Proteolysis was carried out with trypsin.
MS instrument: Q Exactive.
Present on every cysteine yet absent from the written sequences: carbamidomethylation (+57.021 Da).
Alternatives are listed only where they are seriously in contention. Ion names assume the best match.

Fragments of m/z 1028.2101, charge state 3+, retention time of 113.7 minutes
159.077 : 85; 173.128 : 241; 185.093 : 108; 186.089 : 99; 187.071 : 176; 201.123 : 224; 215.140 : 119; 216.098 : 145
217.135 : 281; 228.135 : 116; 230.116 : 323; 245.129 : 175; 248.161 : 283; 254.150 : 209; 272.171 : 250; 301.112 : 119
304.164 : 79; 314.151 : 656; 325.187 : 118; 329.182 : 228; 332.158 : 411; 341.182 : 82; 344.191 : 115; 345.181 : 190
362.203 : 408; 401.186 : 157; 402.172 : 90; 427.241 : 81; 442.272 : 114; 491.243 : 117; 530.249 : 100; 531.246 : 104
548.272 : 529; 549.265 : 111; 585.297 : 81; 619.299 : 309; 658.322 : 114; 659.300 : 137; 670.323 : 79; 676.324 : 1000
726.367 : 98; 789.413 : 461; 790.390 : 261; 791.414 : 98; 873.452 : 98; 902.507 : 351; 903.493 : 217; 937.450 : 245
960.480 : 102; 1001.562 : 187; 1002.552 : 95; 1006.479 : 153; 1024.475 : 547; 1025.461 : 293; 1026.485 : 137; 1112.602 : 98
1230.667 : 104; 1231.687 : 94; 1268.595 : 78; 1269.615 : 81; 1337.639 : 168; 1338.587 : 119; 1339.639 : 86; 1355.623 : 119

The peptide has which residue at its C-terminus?
Lysine, symbol K.

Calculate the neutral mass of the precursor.
It is 3081.608 Da, since (m/z − 1.00728) × 3 gives that value.

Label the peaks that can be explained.
248.161 → y2+ +TK
362.203 → y3+ +N
491.243 → y4+ +E
548.272 → y5+ +G
619.299 → y6+ +A
676.324 → y7+ +G
789.413 → y8+ +L
902.507 → y9+ +L
1001.562 → y10+ +V
1230.667 → y12+ +TQ
790.390 → b7+
937.450 → b8+ +F
1024.475 → b9+ +S
1268.595 → b11+ +PF
1355.623 → b12+ +S
344.191 → y3-H2O+
345.181 → y3-NH3+
530.249 → y5-H2O+
531.246 → y5-NH3+
658.322 → y7-H2O+
659.300 → y7-NH3+
1112.602 → y11-NH3+
873.452 → b8-CH4SO+
960.480 → b9-CH4SO+
1006.479 → b9-H2O+
1337.639 → b12-H2O+
1338.587 → b12-NH3+
159.077 → AS internal
173.128 → SI-CO internal
185.093 → SP internal
186.089 → GAG internal
187.071 → GE internal
201.123 → SI internal
215.140 → LT internal
216.098 → TN internal
217.135 → PF-CO internal
228.135 → QV internal
230.116 → TQ internal
245.129 → PF internal
301.112 → GEN internal
314.151 → FSP-H2O internal
329.182 → TQV internal
332.158 → FSP internal

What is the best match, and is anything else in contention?
KVETNM(+15.99)AFSPFSIASLLTQVLLGAGENTK (prob. 0.99)